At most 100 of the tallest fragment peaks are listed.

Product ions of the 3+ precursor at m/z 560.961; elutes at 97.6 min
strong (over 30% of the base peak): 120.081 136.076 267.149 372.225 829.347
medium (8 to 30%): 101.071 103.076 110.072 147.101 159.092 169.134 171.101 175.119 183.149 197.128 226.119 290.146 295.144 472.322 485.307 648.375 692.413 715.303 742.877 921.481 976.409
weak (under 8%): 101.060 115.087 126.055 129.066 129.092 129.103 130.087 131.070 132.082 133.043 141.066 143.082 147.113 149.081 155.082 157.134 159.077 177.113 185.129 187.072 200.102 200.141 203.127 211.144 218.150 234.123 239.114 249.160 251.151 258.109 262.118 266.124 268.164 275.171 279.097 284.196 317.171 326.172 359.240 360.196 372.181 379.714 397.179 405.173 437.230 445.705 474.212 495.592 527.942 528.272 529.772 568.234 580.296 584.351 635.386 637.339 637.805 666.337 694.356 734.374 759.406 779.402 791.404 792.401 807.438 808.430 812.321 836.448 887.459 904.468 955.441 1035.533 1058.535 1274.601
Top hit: VPPLDTHNDGYLALR (high, 99%)
Modified residues: none | Molecular formula: C75H117N21O23 | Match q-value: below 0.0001 | Protein: Uncharacterized protein (CHLRE_13g562250v5, A0A2K3CZ11) | Residues: 1140-1154 | Organism: Chlamydomonas reinhardtii | Stretches of unproven order: A13-L14
Peak labels: imm. Y (136.076) | y1+ (175.119) | a2+ (169.134) | y13++ (742.877) | imm. H (110.072) | y8+ (921.481) | b2+ (197.128) | y6+ (692.413) | y4+ (472.322) | y9++ (529.772) | internal PLD (326.172) | y3+ (359.240) | y7+ (807.438) | y11++ (637.805) | y14+++ isotope (528.272) | y11+ (1274.601) | y10++ (580.296) | y14+++ (527.942) | y9+ (1058.535) | y5+ (635.386) | y12++ (694.356) | y14++ (791.404)
Apparently also in the isolation window: WLHQTLGAQYLPGAK/3 at m/z 561.64, with y1+ (147.113) | y2+ (218.150) | y3+ (275.171) | y4+ (372.225) | b3+ (437.230) | y5+ (485.307) | y6+ (648.375) | b5+ (666.337) | b9+ (1035.533)

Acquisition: The specimen is from Chlamydomonas reinhardtii. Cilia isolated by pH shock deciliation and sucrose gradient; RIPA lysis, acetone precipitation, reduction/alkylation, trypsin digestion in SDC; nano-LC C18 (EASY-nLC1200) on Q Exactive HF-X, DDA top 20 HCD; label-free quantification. Sample conditions: strain: 21gr (CC-1690, mt+); genotype: wild type; material: cilia. The protease used was trypsin. Tandem mass spectra were obtained by HCD.